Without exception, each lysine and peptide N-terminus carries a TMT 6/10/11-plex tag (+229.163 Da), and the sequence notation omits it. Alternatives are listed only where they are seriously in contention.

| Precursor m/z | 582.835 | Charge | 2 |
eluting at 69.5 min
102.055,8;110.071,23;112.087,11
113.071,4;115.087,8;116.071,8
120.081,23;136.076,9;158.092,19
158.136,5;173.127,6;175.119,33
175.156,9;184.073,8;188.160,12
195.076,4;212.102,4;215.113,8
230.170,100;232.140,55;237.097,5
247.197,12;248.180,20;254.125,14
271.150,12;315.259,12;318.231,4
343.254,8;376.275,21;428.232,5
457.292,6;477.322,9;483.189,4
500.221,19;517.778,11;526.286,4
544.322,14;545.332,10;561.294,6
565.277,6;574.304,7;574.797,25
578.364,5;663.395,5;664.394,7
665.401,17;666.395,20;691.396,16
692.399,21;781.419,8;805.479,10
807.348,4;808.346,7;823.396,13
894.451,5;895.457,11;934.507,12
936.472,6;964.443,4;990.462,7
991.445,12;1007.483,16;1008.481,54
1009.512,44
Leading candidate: INSFIEGR (high)
PTMs: only the fixed ones
Elemental formula: C49[13C]4H86N13[15N]O15
Bond coverage: 6 of 7
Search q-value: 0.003
Source protein: Uncharacterized protein (PF3D7_1324100, Q8IE76)
Measured neutral mass: 1163.655 Da
Order taken from the database: I5-E6
Peak assignments: intact tag at 230.170, y2 at 232.140, y1 at 175.119, imm F at 120.081, y1-NH3 at 158.092, b4 at 691.396, b3 at 544.322, a1 at 315.259, imm R-NH3 at 112.087, b1 at 343.254, y2-NH3 at 215.113, imm E at 102.055, b2 at 457.292

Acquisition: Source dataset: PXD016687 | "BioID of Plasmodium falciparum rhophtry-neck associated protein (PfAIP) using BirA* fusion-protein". Species: Plasmodium falciparum. The study characterises the rhoptry protein ARO and its interacting protein AIP in Plasmodium falciparum and their role in red blood cell invasion. Proximity biotinylation (DiQ-BioID) was used: parasites expressing PfAIP-2xFKBP-GFP and a mCherry-FRB-BirA* ligase were split into rapalog-treated and untreated cultures, biotinylated proteins were enriched and compared by TMT labelling. Schizont-stage infected erythrocytes purified, lysed; streptavidin pull-down of biotinylated proteins, on-bead trypsin digestion, TMT6plex labelling and pooling; nanoLC C18 (HSS T3), Q Exactive Plus, positive DDA. Sample details: material: schizont-infected erythrocytes; genotype: PfAIP-2xFKBP-GFP with mCherry-FRB-BirA* ligase; extract: streptavidin enrichment of biotinylated proteins; method: TMT labelling, nanoLC-MS/MS Q Exactive Plus, positive DDA; mixed samples: rapalog-treated and untreated. Digest: trypsin.